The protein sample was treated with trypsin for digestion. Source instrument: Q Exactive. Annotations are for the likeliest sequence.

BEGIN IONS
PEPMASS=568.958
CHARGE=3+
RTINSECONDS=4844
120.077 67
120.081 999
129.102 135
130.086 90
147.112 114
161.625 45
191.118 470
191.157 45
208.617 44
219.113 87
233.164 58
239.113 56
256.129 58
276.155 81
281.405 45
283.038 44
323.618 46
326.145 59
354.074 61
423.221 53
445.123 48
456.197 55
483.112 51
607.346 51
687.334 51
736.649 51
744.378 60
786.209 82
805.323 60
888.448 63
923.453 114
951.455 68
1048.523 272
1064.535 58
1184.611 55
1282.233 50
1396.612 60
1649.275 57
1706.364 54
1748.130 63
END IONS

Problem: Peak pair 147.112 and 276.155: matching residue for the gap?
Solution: Observed 129.043, residue mass 129.043, matched to glutamate (E).

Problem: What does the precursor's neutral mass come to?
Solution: Applying (m/z − 1.00728) × 3 yields 1703.852 Da.

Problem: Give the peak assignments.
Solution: 147.11 y1 +K, 276.16 y2 +E, 423.22 y3 +F, 607.35 y5 +AL, 1048.52 y9, 687.33 y12^2 +STH, 219.11 b2 +AF, 129.10 y1-18, 130.09 y1-17, 951.46 b9-18, 191.12 a2, 239.11 TH internal, 326.15 STH internal, 120.08 imm F

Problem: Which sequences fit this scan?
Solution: AFLSTHPNTEALFEK
Posterior probability: 99%

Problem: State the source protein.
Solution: non-specific serine/threonine protein kinase (TP53RK, A0A671YH52), residues 189 to 203.

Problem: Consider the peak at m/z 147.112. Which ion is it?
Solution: The ion y1 gives the peak at m/z 147.112; it corresponds to the last residue (K), charge 1+.

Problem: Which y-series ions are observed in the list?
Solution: y1, y2, y3, y5, y9 and y12.

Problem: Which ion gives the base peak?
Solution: The peak at m/z 120.081 is the ion imm F, which here means the immonium ion of phenylalanine.